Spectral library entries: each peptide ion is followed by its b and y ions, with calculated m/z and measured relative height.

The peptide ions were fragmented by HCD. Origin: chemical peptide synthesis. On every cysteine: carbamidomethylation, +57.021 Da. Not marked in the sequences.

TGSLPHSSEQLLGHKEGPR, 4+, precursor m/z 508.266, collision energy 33
159.076	26 b2
175.119	3 y1
246.108	8 b3
272.172	1 y2
293.669	2 y5++
297.156	1 b6++
329.193	17 y3
359.193	1 b4
362.198	14 y6++
390.709	16 y7++
447.251	10 y8++
458.236	18 y4
503.793	7 y9++
525.606	40 y14+++
557.957	100 y15+++
567.823	5 y10++
586.331	22 y5
595.652	6 y16+++
624.662	8 y17+++
632.344	6 y11++
643.669	31 y18+++
675.860	17 y12++
719.376	54 y13++
723.390	10 y6
780.411	40 y7
787.905	26 y14++
836.432	43 y15++
893.495	16 y8
1006.579	5 y9
1134.638	1 y10
1350.712	1 y12
1437.745	1 y13

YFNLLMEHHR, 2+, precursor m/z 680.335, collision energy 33
175.119	39 y1
311.139	44 b2
312.178	25 y2
355.164	2 y5++
411.706	7 y6++
425.182	58 b3
449.237	34 y3
468.248	8 y7++
525.269	16 y8++
538.266	12 b4
578.279	32 y4
598.803	15 y9++
651.350	3 b5
709.320	100 y5
822.404	92 y6
911.433	2 b7
935.488	35 y7
1048.492	1 b8
1049.531	67 y8
1185.551	3 b9
1196.599	7 y9

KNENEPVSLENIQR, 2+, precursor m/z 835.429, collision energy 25
175.119	12 y1
372.188	7 b3
530.305	8 y4
615.273	24 b5
772.431	14 y6
859.463	19 y7
898.427	8 b8
958.532	8 y8
1055.584	100 y9
1184.627	8 y10
1298.670	17 y11
1427.713	25 y12
1541.755	12 y13

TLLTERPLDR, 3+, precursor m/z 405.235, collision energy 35
175.119	28 y1
215.139	12 b2
250.645	1 y4++
290.146	4 y2
328.696	7 y5++
393.217	4 y6++
403.230	3 y3
443.741	31 y7++
500.283	100 y4
556.825	16 y9++

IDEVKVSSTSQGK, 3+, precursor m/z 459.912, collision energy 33
147.113	64 y1
204.134	30 y2
229.118	13 b2
358.161	11 b3
419.225	32 y4
461.254	35 y9++
510.788	24 y10++
520.273	21 y5
607.305	19 y6
632.823	91 y12++
694.337	100 y7
793.405	64 y8
921.500	27 y9

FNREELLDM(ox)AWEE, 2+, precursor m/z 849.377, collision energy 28
148.060	9 y1
277.103	23 y2
418.220	7 b3
451.740	2 b7++
463.182	20 y3
509.254	19 b8++
534.219	7 y4
547.262	7 b4
582.771	24 b9++
618.290	12 b10++
676.305	35 b5
681.255	2 y5
711.330	22 b11++
775.843	22 y12++
775.851	22 b12++
789.389	39 b6
796.282	2 y6
902.473	63 b7
909.366	2 y7
1017.500	56 b8
1164.535	27 b9
1235.573	100 b10
1421.652	35 b11
1550.679	2 y12
1550.694	2 b12

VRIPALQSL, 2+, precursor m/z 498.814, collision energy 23
132.102	17 y1
219.134	75 y2
256.177	4 b2
269.179	1 b5++
325.721	11 b6++
347.193	11 y3
369.261	11 b3
389.750	44 b7++
433.266	36 b8++
460.277	3 y4
466.314	1 b4
531.314	1 y5
537.351	27 b5
628.366	9 y6
650.435	56 b6
741.451	3 y7
778.493	100 b7
865.525	15 b8
897.552	1 y8

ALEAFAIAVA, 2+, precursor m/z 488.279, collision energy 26
185.128	44 b2
189.123	62 y2
260.160	8 y3
314.171	10 b3
385.208	24 b4
532.277	20 b5
603.314	100 b6
716.398	96 b7
787.435	82 b8

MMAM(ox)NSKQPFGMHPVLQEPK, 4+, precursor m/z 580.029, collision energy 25
147.113	2 y1
187.108	1 y3++
244.166	10 y2
263.088	15 b2
334.125	3 b3
405.740	10 y7++
460.576	4 y12+++
469.698	1 b8++
474.269	2 y8++
481.161	1 b4
503.215	1 b13+++
595.204	1 b5
612.986	2 y16+++
614.351	2 y5
641.834	3 y11++
661.997	9 y17+++
682.236	1 b6
685.677	100 y18+++
690.361	22 y12++
713.419	1 y6
724.335	4 b19+++
729.357	66 y19+++
754.319	1 b13++
754.390	3 y13++
810.331	3 b7
810.472	11 y7
818.437	2 y14++
908.922	1 b16++
918.975	1 y16++
938.389	1 b8
947.531	2 y8
972.951	2 b17++
1239.532	1 b11